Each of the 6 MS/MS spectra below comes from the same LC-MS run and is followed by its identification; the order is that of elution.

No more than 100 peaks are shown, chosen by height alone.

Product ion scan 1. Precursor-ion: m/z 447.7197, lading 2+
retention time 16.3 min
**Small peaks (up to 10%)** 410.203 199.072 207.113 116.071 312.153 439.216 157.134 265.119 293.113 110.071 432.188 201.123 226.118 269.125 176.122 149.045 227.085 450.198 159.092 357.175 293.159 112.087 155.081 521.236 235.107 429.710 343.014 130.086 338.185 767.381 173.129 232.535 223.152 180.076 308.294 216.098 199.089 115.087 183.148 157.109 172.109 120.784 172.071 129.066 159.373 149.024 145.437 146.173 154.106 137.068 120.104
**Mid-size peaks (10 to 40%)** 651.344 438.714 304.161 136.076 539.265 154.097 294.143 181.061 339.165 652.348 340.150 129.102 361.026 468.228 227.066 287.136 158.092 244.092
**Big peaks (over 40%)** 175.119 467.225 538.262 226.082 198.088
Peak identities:
- 175.119: y1 +R
- 304.161: y2 +E
- 467.225: y3 +Y
- 538.262: y4 +A
- 651.344: y5 +L
- 244.092: b2 +QD
- 357.175: b3 +L
- 157.109: y1-H2O
- 158.092: y1-NH3
- 287.136: y2-NH3
- 450.198: y3-NH3
- 521.236: y4-NH3
- 226.082: b2-H2O
- 227.066: b2-NH3
- 339.165: b3-H2O
- 340.150: b3-NH3
- 410.203: b4-H2O
- 216.098: a2
- 438.714: p-H2O 2+
- 207.113: AY-CO internal
- 235.107: AY internal
- 265.119: YE-CO internal
- 293.113: YE internal
- 112.087: imm(R-NH3)
- 136.076: imm(Y)
- 176.122: y1 iso1
- 227.085: b2-H2O iso1
- 439.216: p-H2O 2+ iso1
- 468.228: y3 iso1
- 539.265: y4 iso1
- 652.348: y5 iso1
Proposed peptides:
- QDLAYER (prob. 99%)
Calculated mass: 893.4243 Da

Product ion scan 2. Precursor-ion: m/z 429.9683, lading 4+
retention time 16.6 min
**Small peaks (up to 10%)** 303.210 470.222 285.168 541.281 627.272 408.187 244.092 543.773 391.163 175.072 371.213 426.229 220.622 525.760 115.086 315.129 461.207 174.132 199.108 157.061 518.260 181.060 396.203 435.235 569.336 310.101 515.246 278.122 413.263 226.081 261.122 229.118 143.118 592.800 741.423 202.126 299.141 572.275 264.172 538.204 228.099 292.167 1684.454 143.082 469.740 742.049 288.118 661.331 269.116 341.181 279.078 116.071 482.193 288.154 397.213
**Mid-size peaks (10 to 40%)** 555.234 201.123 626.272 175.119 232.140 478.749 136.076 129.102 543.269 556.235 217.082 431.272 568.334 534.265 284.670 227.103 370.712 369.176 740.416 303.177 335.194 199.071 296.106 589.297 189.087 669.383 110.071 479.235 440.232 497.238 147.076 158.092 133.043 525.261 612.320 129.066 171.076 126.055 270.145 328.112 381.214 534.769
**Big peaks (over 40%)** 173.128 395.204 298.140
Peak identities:
- 303.210: y2 +RK
- 568.334: y4 +HQ
- 284.670: y4 2+
- 669.383: y5 +T
- 335.194: y5 2+
- 740.416: y6 +A
- 370.712: y6 2+
- 435.235: y7 2+ +E
- 478.749: y8 2+ +S
- 543.269: y9 2+ +E
- 592.800: y10 2+ +V
- 201.123: b2 +SL
- 288.154: b3 +S
- 129.102: y1-H2O
- 413.263: y3-H2O
- 426.229: y7-H2O 2+
- 469.740: y8-H2O 2+
- 534.265: y9-H2O 2+
- 270.145: b3-H2O
- 515.246: b6-H2O
- 173.128: a2
- 288.118: SEA internal
- 110.071: imm(H)
- 174.132: a2 iso1
- 202.126: b2 iso1
- 285.168: y4 2+ iso1
- 371.213: y6 2+ iso1
- 534.769: y9-H2O 2+ iso1
- 543.773: y9 2+ iso1
- 569.336: y4 iso1
- 741.423: y6 iso1
Proposed peptides:
- SLSSSAVESEATHQRK (prob. 99%)
Calculated mass: 1715.8438 Da
Further peaks fit a co-eluting peptide: KYPEAAAC(cam)YGR [z=3] - y1 175.119, y2 232.140, b2 292.167, y3 395.204, b4 518.260, y4 555.234, b5 589.297, y5 626.272

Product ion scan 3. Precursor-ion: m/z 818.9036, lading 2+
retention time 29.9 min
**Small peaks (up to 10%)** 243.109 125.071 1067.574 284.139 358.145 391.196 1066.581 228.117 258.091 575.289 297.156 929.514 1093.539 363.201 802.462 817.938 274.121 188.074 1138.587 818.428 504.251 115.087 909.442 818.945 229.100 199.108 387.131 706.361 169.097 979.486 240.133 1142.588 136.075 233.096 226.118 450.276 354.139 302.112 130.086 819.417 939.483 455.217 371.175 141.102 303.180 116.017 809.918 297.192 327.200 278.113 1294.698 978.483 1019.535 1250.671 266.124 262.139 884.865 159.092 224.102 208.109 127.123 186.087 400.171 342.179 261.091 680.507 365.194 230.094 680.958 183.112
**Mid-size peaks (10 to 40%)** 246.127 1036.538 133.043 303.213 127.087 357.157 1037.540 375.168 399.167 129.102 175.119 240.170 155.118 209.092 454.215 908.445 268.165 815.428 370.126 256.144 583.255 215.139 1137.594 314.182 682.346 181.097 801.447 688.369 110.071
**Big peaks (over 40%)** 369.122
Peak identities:
- 303.213: y2 +RK
- 682.346: y5 +TYD
- 939.483: y8 +SGI
- 1036.538: y9 +P
- 1137.594: y10 +T
- 1250.671: y11 +I
- 387.131: b3 +EPC(cam)
- 129.102: y1-H2O
- 130.086: y1-NH3
- 209.092: b2-H2O
- 369.122: b3-H2O
- 583.255: b5-H2O
- 199.108: a2
- 357.157: C(cam)IT-H2O internal
- 371.175: PC(cam)I internal
- 375.168: C(cam)IT internal
- 133.043: imm(C(cam))
- 136.075: imm(Y)
- 370.126: b3-H2O iso1
- 1037.540: y9 iso1
Proposed peptides:
- EPC(cam)ITPSGITYDRK (prob. 99%)
Calculated mass: 1635.7927 Da
Further peaks fit a co-eluting peptide: GGAGVQVHQLLAGSGGAR [z=2] - y1 175.119, b3 186.087, b4 243.109, b5 342.179, y6 504.251, y7 575.289, y8 688.369, b8 706.361, y10 929.514

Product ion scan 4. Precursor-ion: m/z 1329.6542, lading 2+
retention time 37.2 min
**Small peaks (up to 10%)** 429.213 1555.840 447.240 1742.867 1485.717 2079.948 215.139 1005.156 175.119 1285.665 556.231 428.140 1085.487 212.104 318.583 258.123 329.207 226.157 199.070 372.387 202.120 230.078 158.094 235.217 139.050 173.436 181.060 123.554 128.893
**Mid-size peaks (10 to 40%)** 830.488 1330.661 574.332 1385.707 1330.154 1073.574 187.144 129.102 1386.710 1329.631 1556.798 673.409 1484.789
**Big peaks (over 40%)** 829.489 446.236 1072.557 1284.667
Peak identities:
- 175.119: y1 +R
- 446.236: y4 +PSS
- 574.332: y5 +K
- 673.409: y6 +V
- 829.489: y8 +GV
- 1284.667: y13
- 1385.707: y14 +T
- 1484.789: y15 +V
- 215.139: b2 +TL
- 158.094: y1-NH3
- 429.213: y4-NH3
- 556.231: b5-NH3
- 1085.487: b9-H2O
- 187.144: a2
- 226.157: KP internal
- 230.078: DN internal
- 258.123: WA internal
- 447.240: y4 iso1
- 830.488: y8 iso1
- 1285.665: y13 iso1
- 1386.710: y14 iso1
Proposed peptides:
- TLEDNSEKWAVTPDAGDGVVKPSSR (prob. 90%)
Calculated mass: 2657.2933 Da

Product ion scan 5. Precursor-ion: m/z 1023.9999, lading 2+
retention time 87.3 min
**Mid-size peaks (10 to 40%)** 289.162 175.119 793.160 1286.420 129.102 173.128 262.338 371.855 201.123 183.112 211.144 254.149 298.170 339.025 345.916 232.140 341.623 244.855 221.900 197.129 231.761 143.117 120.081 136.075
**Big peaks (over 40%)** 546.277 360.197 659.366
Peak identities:
- 175.119: y1 +R
- 232.140: y2 +G
- 289.162: y3 +G
- 360.197: y4 +A
- 546.277: y5 +W
- 659.366: y6 +L
- 201.123: b2 +LS
- 183.112: b2-H2O
- 254.149: b3-H2O
- 173.128: a2
- 120.081: imm(F)
Proposed peptides:
- LSASSLTM(ox)ESFAFLWAGGR (prob. 90%)
Calculated mass: 2045.9881 Da

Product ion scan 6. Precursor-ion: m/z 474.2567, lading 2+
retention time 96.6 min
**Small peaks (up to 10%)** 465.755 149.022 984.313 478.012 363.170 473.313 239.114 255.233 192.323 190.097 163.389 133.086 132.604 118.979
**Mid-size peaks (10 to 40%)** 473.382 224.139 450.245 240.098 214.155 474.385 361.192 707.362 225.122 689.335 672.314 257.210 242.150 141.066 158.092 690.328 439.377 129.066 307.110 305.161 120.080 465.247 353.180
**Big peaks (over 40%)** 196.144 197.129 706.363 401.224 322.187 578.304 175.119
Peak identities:
- 175.119: y1 +R
- 322.187: y2 +F
- 450.245: y3 +Q
- 578.304: y4 +Q
- 706.363: y5 +Q
- 242.150: b2 +QL
- 158.092: y1-NH3
- 305.161: y2-NH3
- 689.335: y5-NH3
- 224.139: b2-H2O
- 225.122: b2-NH3
- 353.180: b3-NH3
- 214.155: a2
- 465.247: p-H2O 2+
- 120.080: imm(F)
- 707.362: y5 iso1
Proposed peptides:
- QLQQQFR (prob. 99%)
Calculated mass: 946.4985 Da

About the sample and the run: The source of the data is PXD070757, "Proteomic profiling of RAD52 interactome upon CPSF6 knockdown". The analysed material came from Homo sapiens. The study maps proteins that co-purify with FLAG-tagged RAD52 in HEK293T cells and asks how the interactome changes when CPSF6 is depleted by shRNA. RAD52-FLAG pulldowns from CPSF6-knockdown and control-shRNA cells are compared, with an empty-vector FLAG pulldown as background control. Experimental condition: strain: HEK293T; material: cells; genotype: control shRNA; treatment: RAD52-FLAG bait; extract: anti-FLAG immunoprecipitation. Cleavage enzyme: trypsin. Setup: Q Exactive, HCD.